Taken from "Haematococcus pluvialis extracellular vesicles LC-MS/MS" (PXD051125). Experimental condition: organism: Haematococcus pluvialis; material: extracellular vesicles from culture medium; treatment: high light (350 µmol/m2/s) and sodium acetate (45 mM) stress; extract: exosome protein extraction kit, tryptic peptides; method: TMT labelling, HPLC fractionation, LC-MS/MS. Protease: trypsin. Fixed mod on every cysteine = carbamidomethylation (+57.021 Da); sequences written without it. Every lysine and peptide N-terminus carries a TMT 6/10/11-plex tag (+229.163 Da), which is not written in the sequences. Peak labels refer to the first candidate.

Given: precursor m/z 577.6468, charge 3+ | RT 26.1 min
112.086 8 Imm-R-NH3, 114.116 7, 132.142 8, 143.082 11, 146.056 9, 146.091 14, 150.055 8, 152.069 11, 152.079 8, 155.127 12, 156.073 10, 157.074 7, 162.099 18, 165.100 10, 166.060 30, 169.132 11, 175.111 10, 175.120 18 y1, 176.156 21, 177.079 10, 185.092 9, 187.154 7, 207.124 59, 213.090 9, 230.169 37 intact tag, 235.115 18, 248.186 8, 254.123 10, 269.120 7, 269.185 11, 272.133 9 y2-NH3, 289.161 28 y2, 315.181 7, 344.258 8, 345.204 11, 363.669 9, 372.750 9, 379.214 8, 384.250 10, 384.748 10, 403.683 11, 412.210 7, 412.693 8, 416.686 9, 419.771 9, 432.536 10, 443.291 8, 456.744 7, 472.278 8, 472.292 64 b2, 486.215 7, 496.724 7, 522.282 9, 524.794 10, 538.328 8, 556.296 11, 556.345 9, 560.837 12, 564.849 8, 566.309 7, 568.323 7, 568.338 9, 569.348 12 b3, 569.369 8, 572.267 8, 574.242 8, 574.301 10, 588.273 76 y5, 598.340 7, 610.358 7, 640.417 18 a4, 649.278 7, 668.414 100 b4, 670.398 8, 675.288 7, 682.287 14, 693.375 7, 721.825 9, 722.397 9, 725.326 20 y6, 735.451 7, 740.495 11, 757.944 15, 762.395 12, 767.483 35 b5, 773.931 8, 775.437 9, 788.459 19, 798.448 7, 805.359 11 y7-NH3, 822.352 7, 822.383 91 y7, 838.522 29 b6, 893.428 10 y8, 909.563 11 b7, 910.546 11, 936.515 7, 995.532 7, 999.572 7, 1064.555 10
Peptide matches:
- LEPVVAAPHSPDNR 99%
Chemical formula: C73[13C]4H124N21[15N]O23 | Calculated mass: 1729.9314 Da | Matched intensity: 40% | Bonds covered: 10 of 13 | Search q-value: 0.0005 | Protein: Aconitase domain-containing protein (HaLaN_00847, A0A699YEI8) | Position in protein: 315-328 | Measured neutral mass: 1729.919 Da | Stretches of unproven order: L1-E2, S10-D12